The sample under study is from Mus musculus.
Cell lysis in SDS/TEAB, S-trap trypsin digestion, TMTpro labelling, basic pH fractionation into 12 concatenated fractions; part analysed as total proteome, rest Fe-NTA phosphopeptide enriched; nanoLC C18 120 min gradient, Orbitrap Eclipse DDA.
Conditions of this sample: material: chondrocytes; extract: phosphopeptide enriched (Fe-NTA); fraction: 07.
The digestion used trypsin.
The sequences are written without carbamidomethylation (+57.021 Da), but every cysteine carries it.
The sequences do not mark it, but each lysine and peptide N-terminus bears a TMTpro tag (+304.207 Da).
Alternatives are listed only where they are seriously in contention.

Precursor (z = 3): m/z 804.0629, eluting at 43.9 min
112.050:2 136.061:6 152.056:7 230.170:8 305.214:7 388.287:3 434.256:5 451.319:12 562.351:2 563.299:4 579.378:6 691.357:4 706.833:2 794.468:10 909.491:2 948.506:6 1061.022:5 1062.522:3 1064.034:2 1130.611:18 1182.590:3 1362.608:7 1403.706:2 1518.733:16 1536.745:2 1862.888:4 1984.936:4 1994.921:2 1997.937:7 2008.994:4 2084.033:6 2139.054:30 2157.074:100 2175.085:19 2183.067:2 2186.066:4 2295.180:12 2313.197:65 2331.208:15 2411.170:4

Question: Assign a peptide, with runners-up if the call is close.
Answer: EEQTRLS[Phospho]GSEDSQQK
Estimated confidence: 0.90
Alternative assignments: EEQTRLSGS[Phospho]EDSQQK 0.05
The site of the modification is ambiguous.

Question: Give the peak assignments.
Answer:
- y1+, 451.319
- y2+, 579.378
- y4+, 794.468
- y5+, 909.491
- y8+, 1182.590
- b1+, 434.256
- b2+, 563.299
- b3+, 691.357
- b5+, 948.506
- y2-NH3+, 562.351
- b7-H3PO4+, 1130.611
- b10-H3PO4+, 1403.706
- b11-H3PO4+, 1518.733
- whole tag, 305.214

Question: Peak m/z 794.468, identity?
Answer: The ion observed at m/z 794.468 is y4+. It represents the last 4 residues (SQQK), charge 1+.

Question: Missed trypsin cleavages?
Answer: The chain stayed uncut after R5, which makes 1.

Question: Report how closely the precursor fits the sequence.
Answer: The calculated m/z comes out at 804.0629, for an error of -0.1 ppm.

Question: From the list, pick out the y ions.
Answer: y1, y2, y4, y5 and y8.